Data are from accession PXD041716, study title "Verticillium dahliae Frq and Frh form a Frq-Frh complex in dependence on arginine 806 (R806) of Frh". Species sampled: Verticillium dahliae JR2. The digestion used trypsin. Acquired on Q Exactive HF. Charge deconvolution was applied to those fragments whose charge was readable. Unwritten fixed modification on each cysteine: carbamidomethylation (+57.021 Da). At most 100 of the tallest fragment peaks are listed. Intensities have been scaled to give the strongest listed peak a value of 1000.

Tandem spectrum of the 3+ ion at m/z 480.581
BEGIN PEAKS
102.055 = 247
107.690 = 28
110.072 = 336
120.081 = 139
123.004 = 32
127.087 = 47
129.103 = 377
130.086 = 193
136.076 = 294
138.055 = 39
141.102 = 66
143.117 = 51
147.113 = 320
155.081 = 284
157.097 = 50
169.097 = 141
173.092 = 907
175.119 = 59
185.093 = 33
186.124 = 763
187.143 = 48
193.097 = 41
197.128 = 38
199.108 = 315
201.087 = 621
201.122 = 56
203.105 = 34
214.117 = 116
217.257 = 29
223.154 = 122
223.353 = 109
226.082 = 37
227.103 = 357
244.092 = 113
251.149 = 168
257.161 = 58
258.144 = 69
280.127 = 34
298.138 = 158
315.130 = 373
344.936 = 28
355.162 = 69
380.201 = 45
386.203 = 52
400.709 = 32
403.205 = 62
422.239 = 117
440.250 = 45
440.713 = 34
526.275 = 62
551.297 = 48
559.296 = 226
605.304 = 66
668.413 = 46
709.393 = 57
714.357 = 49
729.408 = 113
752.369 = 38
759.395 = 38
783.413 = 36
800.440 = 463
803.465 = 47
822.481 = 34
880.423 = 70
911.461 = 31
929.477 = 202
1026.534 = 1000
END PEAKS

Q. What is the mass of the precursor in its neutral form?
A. It is 1438.721 Da, since (m/z − 1.00728) × 3 gives that value.

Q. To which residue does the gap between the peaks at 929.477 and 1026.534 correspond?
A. The spacing of 97.057 matches proline (P), whose residue mass is 97.053.

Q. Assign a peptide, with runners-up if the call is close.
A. AENVPEAGIHFQK, probability 99%

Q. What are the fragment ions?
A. imm. E at 102.055; imm. H at 110.072; imm. F at 120.081; y1-H2O at 129.103; y1-NH3 at 130.086; y1 at 147.113; a2 at 173.092; int NV-CO at 186.124; int VP at 197.128; int PE-CO at 199.108; b2 at 201.087; int NV at 214.117; int IH-CO at 223.154; int EN-H2O at 226.082; int PE at 227.103; int EN at 244.092; int IH at 251.149; y2-H2O at 257.161; y2-NH3 at 258.144; int PEA-H2O at 280.127; int PEA at 298.138; b3 at 315.130; int PEAG at 355.162; y3 at 422.239; int IHFQ at 526.275; y4 at 559.296; int PEAGIH at 605.304; y6 at 729.408; y7-NH3 at 783.413; y7 at 800.440; y8-H2O at 911.461; y8 at 929.477; y9 at 1026.534

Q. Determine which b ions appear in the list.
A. b2 and b3.

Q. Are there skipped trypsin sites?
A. None.

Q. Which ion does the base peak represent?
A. The signal at m/z 1026.534 is annotated y9: the last 9 residues (PEAGIHFQK), charge 1+.